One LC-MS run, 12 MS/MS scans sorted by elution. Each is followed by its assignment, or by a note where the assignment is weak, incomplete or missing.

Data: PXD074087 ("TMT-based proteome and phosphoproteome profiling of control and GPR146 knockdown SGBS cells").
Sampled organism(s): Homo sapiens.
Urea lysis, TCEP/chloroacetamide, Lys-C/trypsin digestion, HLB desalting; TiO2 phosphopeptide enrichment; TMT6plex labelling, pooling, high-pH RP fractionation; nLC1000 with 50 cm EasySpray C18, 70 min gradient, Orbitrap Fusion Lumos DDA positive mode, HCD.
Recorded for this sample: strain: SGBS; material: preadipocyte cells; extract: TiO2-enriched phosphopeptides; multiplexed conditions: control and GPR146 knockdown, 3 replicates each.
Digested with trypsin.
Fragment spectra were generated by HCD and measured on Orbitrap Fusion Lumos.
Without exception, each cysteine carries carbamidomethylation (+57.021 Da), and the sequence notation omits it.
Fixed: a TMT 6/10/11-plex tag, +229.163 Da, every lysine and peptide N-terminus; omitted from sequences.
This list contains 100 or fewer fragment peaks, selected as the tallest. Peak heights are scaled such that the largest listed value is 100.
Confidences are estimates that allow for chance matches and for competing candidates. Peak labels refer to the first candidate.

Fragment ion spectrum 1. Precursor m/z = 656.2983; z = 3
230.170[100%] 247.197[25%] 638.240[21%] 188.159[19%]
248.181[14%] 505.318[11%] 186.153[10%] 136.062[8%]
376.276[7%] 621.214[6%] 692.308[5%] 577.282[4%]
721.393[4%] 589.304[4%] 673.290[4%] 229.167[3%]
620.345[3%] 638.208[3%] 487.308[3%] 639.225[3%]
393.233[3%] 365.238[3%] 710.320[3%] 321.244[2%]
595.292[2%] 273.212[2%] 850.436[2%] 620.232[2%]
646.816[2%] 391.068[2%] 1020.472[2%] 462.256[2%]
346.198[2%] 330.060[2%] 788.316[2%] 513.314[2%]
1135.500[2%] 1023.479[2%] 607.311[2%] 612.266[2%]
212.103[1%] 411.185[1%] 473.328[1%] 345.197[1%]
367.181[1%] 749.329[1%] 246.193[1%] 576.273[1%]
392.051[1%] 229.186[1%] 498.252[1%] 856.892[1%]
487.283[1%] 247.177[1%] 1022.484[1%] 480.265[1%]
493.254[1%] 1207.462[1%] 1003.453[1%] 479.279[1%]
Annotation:
376.276 → y1
505.318 → y2
620.345 → y3
721.393 → y4
850.436 → y5
589.304 → y8++
646.816 → y9++
393.233 → b1
487.308 → y2-H2O
462.256 → b2-H3PO4
577.282 → b3-H3PO4
692.308 → b4-H3PO4
749.329 → b5-H3PO4
365.238 → a1
230.170 → whole tag
Potential peptides:
1. YS[+79.9663]DDGNRETDEK, 99%
Modifications: phosphorylation on S2; Molecular formula: C72[13C]8H126N19[15N]2O34P; Calculated monoisotopic mass: 1965.8723 Da; Error: +0.4 ppm; Organism: Homo sapiens; Precursor neutral mass: 1965.873 Da; Order taken from the database: S2-D3, G5-R7

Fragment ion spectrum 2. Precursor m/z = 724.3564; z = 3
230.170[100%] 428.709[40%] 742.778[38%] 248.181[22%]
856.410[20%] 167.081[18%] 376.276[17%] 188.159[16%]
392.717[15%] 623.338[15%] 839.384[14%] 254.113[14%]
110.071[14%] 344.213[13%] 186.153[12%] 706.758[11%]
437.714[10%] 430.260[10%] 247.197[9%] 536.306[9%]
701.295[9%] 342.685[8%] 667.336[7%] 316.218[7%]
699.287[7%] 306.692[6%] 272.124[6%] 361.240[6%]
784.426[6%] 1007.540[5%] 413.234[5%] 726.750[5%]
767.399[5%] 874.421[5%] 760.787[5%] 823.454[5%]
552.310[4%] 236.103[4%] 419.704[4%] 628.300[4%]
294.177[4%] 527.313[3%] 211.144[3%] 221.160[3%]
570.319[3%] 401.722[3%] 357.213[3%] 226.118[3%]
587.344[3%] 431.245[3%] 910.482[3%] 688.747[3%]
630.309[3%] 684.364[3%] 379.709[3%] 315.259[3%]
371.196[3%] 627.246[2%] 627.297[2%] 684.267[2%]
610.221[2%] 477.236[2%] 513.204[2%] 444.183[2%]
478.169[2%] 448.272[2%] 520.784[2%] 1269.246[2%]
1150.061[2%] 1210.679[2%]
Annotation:
376.276 → y1
536.306 → y2
623.338 → y3
823.454 → y5
910.482 → y6
1007.540 → y7
344.213 → b1
413.234 → b2-H3PO4
684.364 → b4-H3PO4
342.685 → b4-H3PO4++
371.196 → b5-H3PO4++
856.410 → b6-H3PO4
428.709 → b6-H3PO4++
477.236 → b7-H3PO4++
316.218 → a1
254.113 → internal PSS-H2O
272.124 → internal PSS
444.183 → internal RDGD
230.170 → whole tag
Potential peptides:
1. NS[+79.9663]RDGDPLPSSLSCK, 98%
Modifications: phosphorylation on S2; Molecular formula: C81[13C]8H150N23[15N]2O33PS; Calculated monoisotopic mass: 2170.0495 Da; Error: -1.0 ppm; Organism: Homo sapiens; Precursor neutral mass: 2170.047 Da; Order taken from the database: S2-L8, S11-L12

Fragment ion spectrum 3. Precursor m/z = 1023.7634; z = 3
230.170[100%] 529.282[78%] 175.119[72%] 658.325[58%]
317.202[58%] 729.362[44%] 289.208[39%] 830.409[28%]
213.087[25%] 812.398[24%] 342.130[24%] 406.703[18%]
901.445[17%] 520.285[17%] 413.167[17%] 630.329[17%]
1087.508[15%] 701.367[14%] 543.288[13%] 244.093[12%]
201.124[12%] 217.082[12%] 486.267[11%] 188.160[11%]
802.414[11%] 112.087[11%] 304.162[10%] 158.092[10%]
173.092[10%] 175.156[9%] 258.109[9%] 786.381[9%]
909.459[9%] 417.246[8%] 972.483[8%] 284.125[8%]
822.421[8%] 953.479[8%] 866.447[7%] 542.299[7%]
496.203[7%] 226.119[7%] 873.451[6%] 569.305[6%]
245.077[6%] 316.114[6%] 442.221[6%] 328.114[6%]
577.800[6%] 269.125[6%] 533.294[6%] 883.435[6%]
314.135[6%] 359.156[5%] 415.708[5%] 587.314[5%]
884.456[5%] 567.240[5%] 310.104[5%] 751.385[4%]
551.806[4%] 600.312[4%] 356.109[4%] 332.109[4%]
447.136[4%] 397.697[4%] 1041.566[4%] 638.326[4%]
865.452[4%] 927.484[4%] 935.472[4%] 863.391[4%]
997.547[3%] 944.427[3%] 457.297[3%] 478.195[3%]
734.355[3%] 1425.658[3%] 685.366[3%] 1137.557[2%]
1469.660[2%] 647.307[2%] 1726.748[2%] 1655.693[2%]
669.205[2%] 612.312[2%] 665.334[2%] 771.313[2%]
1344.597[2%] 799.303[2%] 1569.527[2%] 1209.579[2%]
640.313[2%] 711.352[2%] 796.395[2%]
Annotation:
175.119 → y1
304.162 → y2
417.246 → y3
317.202 → b1
529.282 → b3
658.325 → b4
729.362 → b5
830.409 → b6
901.445 → b7
972.483 → b8
1087.508 → b9
158.092 → y1-NH3
486.267 → y4-H3PO4
587.314 → y5-H3PO4
640.313 → b4-H2O
711.352 → b5-H2O
812.398 → b6-H2O
883.435 → b7-H2O
289.208 → a1
630.329 → a4
701.367 → a5
802.414 → a6
873.451 → a7
173.092 → internal AT
201.124 → internal LS
213.087 → internal PD
217.082 → internal ES
244.093 → internal DQ
245.077 → internal DE
258.109 → internal QE
316.114 → internal DEA
332.109 → internal SED
342.130 → internal PDE
359.156 → internal TAAD
413.167 → internal PDEA
447.136 → internal SEDD
112.087 → imm(R-NH3)
230.170 → whole tag
Potential peptides:
1. SPDEATAADQESEDDLSAS[+79.9663]RTS[+79.9663]LER, 35%
2. SPDEATAADQESEDDLS[+79.9663]ASRTS[+79.9663]LER, 25%
3. SPDEATAADQES[+79.9663]EDDLSASRTS[+79.9663]LER, 25%
Localization is not certain.
Organism: Homo sapiens; Precursor neutral mass: 3068.268 Da

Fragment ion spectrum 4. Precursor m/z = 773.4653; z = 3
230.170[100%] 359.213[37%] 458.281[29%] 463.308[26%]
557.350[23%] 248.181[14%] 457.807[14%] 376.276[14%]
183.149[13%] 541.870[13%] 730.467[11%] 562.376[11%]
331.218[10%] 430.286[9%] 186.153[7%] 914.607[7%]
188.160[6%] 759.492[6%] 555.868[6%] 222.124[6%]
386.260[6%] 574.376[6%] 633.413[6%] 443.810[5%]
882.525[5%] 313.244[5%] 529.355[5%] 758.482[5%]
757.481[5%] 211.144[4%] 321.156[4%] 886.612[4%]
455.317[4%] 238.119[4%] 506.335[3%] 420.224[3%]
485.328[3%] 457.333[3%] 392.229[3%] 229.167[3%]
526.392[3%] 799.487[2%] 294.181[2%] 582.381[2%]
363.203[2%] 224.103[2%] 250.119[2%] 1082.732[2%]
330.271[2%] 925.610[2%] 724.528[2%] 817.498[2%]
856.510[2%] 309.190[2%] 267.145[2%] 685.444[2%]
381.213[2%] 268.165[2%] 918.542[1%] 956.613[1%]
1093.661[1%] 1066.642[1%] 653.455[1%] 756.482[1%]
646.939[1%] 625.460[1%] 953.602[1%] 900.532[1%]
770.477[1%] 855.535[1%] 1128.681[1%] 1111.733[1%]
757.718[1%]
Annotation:
376.276 → y1
463.308 → y2
562.376 → y3
633.413 → y4
730.467 → y5
817.498 → y6
359.213 → b1
458.281 → b2
557.350 → b3
914.607 → b4
457.807 → b4++
506.335 → b5++
555.868 → b6++
799.487 → y6-H2O
900.532 → y7-H3PO4
331.218 → a1
430.286 → a2
529.355 → a3
886.612 → a4
183.149 → internal PI-CO
211.144 → internal PI
268.165 → internal PAV
294.181 → internal PVP
455.317 → internal KP
457.333 → internal VK
653.455 → internal VVKP
230.170 → whole tag
Potential peptides:
1. EVVKPVPIT[+79.9663]SPAVSK, 60%
2. EVVKPVPITS[+79.9663]PAVSK, 40%
Localization is not certain.
Organism: Homo sapiens; Precursor neutral mass: 2317.374 Da

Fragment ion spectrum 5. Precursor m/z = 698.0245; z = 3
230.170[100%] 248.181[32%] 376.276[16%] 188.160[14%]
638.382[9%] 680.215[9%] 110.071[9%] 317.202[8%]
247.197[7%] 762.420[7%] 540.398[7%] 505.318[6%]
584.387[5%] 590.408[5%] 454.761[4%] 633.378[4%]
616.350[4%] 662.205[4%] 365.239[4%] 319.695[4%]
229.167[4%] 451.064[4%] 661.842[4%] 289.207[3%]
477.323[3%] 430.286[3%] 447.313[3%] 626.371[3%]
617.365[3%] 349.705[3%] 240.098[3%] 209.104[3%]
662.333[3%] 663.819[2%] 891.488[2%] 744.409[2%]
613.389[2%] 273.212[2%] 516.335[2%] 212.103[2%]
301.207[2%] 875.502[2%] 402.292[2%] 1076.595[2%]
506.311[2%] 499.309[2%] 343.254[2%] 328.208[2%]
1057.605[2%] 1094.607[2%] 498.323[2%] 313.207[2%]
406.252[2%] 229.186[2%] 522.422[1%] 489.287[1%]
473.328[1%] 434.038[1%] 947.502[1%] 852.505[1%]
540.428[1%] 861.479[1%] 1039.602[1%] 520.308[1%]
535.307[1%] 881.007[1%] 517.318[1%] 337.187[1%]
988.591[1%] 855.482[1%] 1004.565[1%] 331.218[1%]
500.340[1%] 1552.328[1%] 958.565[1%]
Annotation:
376.276 → y1
505.318 → y2
633.378 → y3
762.420 → y4
875.502 → y5
988.591 → y6
317.202 → b1
430.286 → b2
616.350 → y3-NH3
744.409 → y4-H2O
1057.605 → y7-H3PO4
499.309 → b3-H3PO4
328.208 → b4-H3PO4++
289.207 → a1
402.292 → a2
230.170 → whole tag
Potential peptides:
1. SLS[+79.9663]RPSS[+79.9663]LIEQEK, 60%
2. SLSRPS[+79.9663]S[+79.9663]LIEQEK, 25%
3. SLS[+79.9663]RPS[+79.9663]SLIEQEK, 15%
Localization is not certain.
Organism: Homo sapiens; Precursor neutral mass: 2091.052 Da

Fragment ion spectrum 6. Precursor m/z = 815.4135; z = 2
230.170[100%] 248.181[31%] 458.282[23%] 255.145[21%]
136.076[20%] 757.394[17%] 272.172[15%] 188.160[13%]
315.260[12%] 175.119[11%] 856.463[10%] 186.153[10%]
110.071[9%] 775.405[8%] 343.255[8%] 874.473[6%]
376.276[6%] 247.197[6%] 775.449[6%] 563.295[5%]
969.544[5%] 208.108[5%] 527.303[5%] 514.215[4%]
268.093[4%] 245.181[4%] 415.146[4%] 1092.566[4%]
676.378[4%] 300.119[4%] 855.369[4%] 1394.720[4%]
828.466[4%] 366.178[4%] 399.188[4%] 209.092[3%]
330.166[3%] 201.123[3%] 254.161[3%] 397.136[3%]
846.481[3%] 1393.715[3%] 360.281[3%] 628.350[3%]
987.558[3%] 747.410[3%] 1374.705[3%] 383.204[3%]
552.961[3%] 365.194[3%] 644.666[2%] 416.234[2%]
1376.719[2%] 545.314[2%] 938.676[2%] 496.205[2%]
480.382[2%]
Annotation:
175.119 → y1
272.172 → y2
563.295 → y4
676.378 → y5
775.449 → y6
343.255 → b1
458.282 → b2
545.314 → b3
855.369 → b5
254.161 → y2-H2O
255.145 → y2-NH3
383.204 → y3-NH3
527.303 → b3-H2O
628.350 → b4-H3PO4
757.394 → b5-H3PO4
856.463 → b6-H3PO4
969.544 → b7-H3PO4
315.260 → a1
136.076 → imm(Y)
230.170 → whole tag
Potential peptides:
1. IDST[+79.9663]EVIYQPR, 55%
2. IDS[+79.9663]TEVIYQPR, 35%
Localization is not certain.
Organism: Homo sapiens; Precursor neutral mass: 1628.812 Da

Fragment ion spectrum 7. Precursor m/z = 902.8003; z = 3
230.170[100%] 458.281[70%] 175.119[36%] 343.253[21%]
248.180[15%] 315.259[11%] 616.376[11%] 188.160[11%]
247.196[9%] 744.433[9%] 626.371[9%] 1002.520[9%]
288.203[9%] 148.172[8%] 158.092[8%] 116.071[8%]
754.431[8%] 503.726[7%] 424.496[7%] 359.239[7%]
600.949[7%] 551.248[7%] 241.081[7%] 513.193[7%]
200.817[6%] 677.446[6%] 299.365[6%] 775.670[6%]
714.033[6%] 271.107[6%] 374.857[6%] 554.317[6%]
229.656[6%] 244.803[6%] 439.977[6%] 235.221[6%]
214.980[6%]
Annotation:
175.119 → y1
288.203 → y2
359.239 → y3
616.376 → y6
744.433 → y7
1002.520 → y9
343.253 → b1
458.281 → b2
626.371 → b4
754.431 → b5
158.092 → y1-NH3
315.259 → a1
230.170 → whole tag
Potential peptides:
1. LDPAQS[+79.9663]ASRENLLEEQGSIALR, 60%
2. LDPAQSAS[+79.9663]RENLLEEQGSIALR, 25%
Localization is not certain.
Organism: Homo sapiens; Precursor neutral mass: 2705.379 Da

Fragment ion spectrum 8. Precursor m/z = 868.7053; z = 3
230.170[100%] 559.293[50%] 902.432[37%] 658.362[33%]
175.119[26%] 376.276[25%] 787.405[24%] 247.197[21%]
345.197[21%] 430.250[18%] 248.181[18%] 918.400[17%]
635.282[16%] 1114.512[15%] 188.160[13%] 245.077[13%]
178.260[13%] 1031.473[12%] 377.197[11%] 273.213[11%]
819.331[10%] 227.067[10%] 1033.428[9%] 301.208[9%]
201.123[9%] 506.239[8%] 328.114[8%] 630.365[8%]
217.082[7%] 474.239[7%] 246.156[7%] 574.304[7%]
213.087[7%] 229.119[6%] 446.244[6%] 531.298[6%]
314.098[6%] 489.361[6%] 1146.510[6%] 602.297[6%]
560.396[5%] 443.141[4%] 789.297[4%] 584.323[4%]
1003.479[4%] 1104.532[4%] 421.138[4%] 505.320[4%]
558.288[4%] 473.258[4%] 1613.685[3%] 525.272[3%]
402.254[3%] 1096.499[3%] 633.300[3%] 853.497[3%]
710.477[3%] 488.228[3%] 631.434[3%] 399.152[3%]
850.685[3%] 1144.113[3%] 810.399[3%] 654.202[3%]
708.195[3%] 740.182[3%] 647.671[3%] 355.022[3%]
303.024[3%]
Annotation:
175.119 → y1
246.156 → y2
377.197 → y3
506.239 → y4
635.282 → y5
301.208 → b1
430.250 → b2
559.293 → b3
658.362 → b4
787.405 → b5
902.432 → b6
1031.473 → b7
488.228 → y4-H2O
819.331 → y7-H3PO4
918.400 → y8-H3PO4
1033.428 → y9-H3PO4
1146.510 → y10-H3PO4
1114.512 → b8-H2O
273.213 → a1
402.254 → a2
531.298 → a3
630.365 → a4
1003.479 → a7
201.123 → internal TV
217.082 → internal ED-CO
227.067 → internal ED-H2O
229.119 → internal EV
245.077 → internal ED
230.170 → whole tag
Potential peptides:
1. AEEVEDETVELDVS[+79.9663]DEEMAR, 99%
Modifications: phosphorylation on S14; Molecular formula: C100[13C]4H168N24[15N]O48PS; Calculated monoisotopic mass: 2603.1036 Da; Error: -3.7 ppm; Organism: Homo sapiens; Precursor neutral mass: 2603.094 Da; Order taken from the database: T8-D15

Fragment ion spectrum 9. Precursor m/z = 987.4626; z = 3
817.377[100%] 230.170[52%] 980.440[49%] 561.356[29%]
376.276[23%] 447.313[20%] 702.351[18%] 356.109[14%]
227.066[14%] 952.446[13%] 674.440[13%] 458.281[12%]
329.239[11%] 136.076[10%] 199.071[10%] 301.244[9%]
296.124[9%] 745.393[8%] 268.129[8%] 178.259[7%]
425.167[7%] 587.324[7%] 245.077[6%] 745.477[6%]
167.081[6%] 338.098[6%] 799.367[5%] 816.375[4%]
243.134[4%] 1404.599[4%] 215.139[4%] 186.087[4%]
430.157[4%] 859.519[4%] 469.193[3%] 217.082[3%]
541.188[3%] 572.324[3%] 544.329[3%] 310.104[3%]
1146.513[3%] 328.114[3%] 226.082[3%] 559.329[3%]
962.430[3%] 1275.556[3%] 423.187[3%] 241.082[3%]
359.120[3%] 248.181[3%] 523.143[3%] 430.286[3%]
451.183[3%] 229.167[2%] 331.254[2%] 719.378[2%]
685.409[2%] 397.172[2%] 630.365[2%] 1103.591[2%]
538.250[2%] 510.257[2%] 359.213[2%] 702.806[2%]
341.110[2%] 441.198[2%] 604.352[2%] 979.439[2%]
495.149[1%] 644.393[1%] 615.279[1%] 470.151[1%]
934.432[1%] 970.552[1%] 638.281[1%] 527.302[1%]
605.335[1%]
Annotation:
376.276 → y1
447.313 → y2
561.356 → y3
674.440 → y4
745.477 → y5
859.519 → y6
1103.591 → y8
329.239 → b1
458.281 → b2
587.324 → b3
702.351 → b4
817.377 → b5
980.440 → b6
544.329 → y3-NH3
970.552 → y7-H2O
799.367 → b5-H2O
962.430 → b6-H2O
1146.513 → b8-H3PO4
1275.556 → b9-H3PO4
1404.599 → b10-H3PO4
301.244 → a1
430.286 → a2
559.329 → a3
952.446 → a6
186.087 → internal NA
215.139 → internal EL-CO
217.082 → internal ED-CO
227.066 → internal ED-H2O
243.134 → internal EL
245.077 → internal ED
341.110 → internal DEN-H2O
359.120 → internal DEN
430.157 → internal DENA
523.143 → internal PS[+79.9663]EE
136.076 → imm(Y)
230.170 → whole tag
Potential peptides:
1. VEEDDYPS[+79.9663]EELLEDENAINAK, 99%
Modifications: phosphorylation on S8; Molecular formula: C118[13C]8H197N26[15N]2O51P; Calculated monoisotopic mass: 2959.3629 Da; Error: +1.0 ppm; Organism: Homo sapiens; Precursor neutral mass: 2959.366 Da; Order taken from the database: P7-E13, D14-E15

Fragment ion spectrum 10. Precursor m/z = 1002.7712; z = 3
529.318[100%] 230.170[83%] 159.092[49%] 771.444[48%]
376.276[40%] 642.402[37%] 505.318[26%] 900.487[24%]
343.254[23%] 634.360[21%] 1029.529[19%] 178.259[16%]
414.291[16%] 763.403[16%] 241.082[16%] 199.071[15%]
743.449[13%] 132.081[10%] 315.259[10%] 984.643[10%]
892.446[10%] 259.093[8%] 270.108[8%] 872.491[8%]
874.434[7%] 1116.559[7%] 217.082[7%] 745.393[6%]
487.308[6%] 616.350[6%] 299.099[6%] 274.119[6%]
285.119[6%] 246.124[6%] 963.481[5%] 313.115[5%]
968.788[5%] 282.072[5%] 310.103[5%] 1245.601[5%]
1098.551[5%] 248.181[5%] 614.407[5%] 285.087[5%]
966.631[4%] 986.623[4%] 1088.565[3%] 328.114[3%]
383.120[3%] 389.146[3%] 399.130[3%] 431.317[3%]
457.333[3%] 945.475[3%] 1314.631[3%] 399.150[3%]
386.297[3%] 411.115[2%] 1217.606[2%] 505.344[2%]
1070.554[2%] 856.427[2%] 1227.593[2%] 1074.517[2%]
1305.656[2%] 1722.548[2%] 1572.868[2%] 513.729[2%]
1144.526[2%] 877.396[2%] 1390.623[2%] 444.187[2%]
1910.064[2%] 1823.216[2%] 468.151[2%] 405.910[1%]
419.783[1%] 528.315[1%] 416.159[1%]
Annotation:
376.276 → y1
505.318 → y2
634.360 → y3
763.403 → y4
892.446 → y5
963.481 → y6
343.254 → b1
414.291 → b2
529.318 → b3
642.402 → b4
771.444 → b5
900.487 → b6
1029.529 → b7
1116.559 → b8
1245.601 → b9
487.308 → y2-H2O
616.350 → y3-H2O
745.393 → y4-H2O
874.434 → y5-H2O
945.475 → y6-H2O
1074.517 → y7-H2O
1390.623 → y10-H3PO4
1098.551 → b8-H2O
1227.593 → b9-H2O
1314.631 → b10-H2O
315.259 → a1
386.297 → a2
614.407 → a4
743.449 → a5
872.491 → a6
1088.565 → a8
1217.606 → a9
199.071 → internal ES-H2O
217.082 → internal ES
241.082 → internal EE-H2O
246.124 → internal SW-CO
259.093 → internal EE
274.119 → internal SW
389.146 → internal SWD
416.159 → internal WDN
159.092 → imm(W)
230.170 → whole tag
Potential peptides:
1. LADLEEESESWDNS[+79.9663]EAEEEEK, 70%
2. LADLEEESES[+79.9663]WDNSEAEEEEK, 30%
Localization is not certain.
Organism: Homo sapiens; Precursor neutral mass: 3005.292 Da

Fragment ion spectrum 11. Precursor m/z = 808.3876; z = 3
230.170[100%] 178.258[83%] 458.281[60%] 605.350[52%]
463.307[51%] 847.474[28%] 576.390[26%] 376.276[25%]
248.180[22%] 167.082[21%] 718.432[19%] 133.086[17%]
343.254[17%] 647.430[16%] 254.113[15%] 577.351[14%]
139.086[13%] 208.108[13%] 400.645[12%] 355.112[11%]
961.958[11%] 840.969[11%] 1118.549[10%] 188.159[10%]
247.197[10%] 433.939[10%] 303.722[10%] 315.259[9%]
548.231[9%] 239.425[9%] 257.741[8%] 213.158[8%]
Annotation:
376.276 → y1
463.307 → y2
576.390 → y3
647.430 → y4
343.254 → b1
458.281 → b2
605.350 → b3
718.432 → b4
847.474 → b5
1118.549 → b8-H3PO4
315.259 → a1
577.351 → a3
230.170 → whole tag
Potential peptides:
1. LDFIESDS[+79.9663]PCSSEALSK, 65%
2. LDFIES[+79.9663]DSPCSSEALSK, 20%
3. LDFIESDSPCSS[+79.9663]EALSK, 5%
4. LDFIESDSPCS[+79.9663]SEALSK, 5%
Localization is not certain.
Organism: Homo sapiens; Precursor neutral mass: 2422.141 Da

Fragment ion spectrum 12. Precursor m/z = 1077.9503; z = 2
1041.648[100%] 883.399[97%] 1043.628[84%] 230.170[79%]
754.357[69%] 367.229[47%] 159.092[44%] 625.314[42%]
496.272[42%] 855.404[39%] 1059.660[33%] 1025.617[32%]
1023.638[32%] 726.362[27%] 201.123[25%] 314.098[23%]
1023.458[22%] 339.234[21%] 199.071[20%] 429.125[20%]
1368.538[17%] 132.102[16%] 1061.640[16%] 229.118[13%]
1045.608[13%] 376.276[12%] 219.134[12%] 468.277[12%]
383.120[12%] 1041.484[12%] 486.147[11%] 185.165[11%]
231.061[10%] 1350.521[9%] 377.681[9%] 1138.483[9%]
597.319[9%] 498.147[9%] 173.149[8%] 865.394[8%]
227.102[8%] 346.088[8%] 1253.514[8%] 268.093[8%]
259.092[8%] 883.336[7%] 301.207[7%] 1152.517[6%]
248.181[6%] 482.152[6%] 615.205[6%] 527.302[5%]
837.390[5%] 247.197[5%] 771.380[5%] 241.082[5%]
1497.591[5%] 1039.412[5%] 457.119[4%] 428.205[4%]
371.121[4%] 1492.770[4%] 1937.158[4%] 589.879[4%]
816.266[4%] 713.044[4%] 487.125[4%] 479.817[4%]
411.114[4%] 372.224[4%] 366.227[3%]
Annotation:
132.102 → y1
219.134 → y2
367.229 → b1
496.272 → b2
625.314 → b3
754.357 → b4
883.399 → b5
201.123 → y2-H2O
865.394 → b5-H2O
1152.517 → b7-H3PO4
1497.591 → b10-H3PO4
339.234 → a1
468.277 → a2
597.319 → a3
726.362 → a4
855.404 → a5
346.088 → internal DDD
159.092 → imm(W)
230.170 → whole tag
Potential peptides:
1. HEEEEWT[+79.9663]DDDLVESL, 60%
2. HEEEEWTDDDLVES[+79.9663]L, 40%
Localization is not certain.
Organism: Homo sapiens; Precursor neutral mass: 2153.886 Da